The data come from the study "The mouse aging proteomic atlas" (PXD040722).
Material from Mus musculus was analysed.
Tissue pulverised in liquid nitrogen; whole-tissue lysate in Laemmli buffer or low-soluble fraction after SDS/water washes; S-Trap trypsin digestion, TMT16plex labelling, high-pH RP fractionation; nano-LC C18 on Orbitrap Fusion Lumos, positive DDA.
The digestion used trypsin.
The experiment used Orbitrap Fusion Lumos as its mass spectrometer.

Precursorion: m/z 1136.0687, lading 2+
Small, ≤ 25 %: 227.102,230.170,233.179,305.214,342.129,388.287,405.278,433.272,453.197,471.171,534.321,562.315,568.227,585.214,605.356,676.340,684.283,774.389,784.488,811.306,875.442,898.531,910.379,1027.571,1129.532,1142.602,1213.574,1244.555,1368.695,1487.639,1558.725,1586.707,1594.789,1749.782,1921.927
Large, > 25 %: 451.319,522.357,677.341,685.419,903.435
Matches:
#1 [TMTpro]-QEDPEPEDENVYAK[TMTpro], 0.99
PTMs: a TMTpro tag on the N-terminus and a TMTpro tag on K14
Molecular formula: C86[13C]14H153N19[15N]4O36
Error: +1.3 ppm
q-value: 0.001
Precursor neutral mass: 2270.123 Da
Cleavage: one end was not made by the enzyme
Interpreted peaks:
b3: 677.34
y3: 685.42
b5: 903.44
y2: 522.36
y1: 451.32
b1: 433.27
y9: 1368.70
y11: 1594.79
b2: 562.32
intact tag: 305.21
y4: 784.49
internal-PEDENV: 684.28
a5: 875.44
internal-PEDEN: 585.21
b8: 1244.56
y6: 1027.57
y5: 898.53
a1: 405.28
b11: 1586.71
internal-EDP: 342.13
a2: 534.32
b10: 1487.64
y7: 1142.60
internal-EDPE: 471.17
internal-PE: 227.10
b7: 1129.53
internal-PEPE: 453.20
y9-NH3^2: 676.34
b4: 774.39
internal-PEPED: 568.23
b12: 1749.78
a11: 1558.73